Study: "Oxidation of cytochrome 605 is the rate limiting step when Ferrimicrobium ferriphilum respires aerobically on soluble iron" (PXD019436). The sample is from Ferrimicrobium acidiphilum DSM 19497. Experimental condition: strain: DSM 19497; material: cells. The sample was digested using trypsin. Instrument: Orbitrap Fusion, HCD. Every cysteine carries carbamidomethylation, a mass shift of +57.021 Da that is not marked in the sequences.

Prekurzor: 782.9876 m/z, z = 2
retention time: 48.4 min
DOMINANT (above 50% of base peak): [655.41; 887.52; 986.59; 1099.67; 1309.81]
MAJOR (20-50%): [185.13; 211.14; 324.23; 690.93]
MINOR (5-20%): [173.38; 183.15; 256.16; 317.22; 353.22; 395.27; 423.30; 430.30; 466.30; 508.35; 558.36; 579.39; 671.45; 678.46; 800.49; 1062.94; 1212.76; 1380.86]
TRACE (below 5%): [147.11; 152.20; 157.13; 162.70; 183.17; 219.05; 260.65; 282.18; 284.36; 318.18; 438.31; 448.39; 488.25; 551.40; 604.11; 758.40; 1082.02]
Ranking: {"LAAPLIVSELGAIGIK": "99%"}
Modifications: none
Chemical formula: C73H129N17O20
Monoisotopic mass: 1563.9600 Da
Precursor error: +0.4 ppm
Intensity explained: 92%
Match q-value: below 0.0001
Protein: Heme-binding protein A (hbpA, A0A0D8FTQ9)
Location: 375-390
Measured neutral mass: 1563.961 Da
Order not fixed by the main ion series: L1-A2, G11-A12, G14-I15
Ion assignments: [(147.11, "y(1)"), (157.13, "a(2)"), (183.15, "int(PL-CO)"), (185.13, "b(2)"), (211.14, "int(PL)"), (256.16, "b(3)"), (282.18, "int(APL)"), (317.22, "y(3)"), (324.23, "int(PLI)"), (353.22, "b(4)"), (395.27, "int(APLI)"), (423.30, "int(PLIV)"), (430.30, "y(4)"), (438.31, "a(5)"), (466.30, "b(5)"), (551.40, "a(6)"), (558.36, "y(6)"), (579.39, "b(6)"), (655.41, "y(13) 2+"), (671.45, "y(7)"), (678.46, "b(7)"), (690.93, "y(14) 2+"), (800.49, "y(8)"), (887.52, "y(9)"), (986.59, "y(10)"), (1099.67, "y(11)"), (1212.76, "y(12)"), (1309.81, "y(13)"), (1380.86, "y(14)")]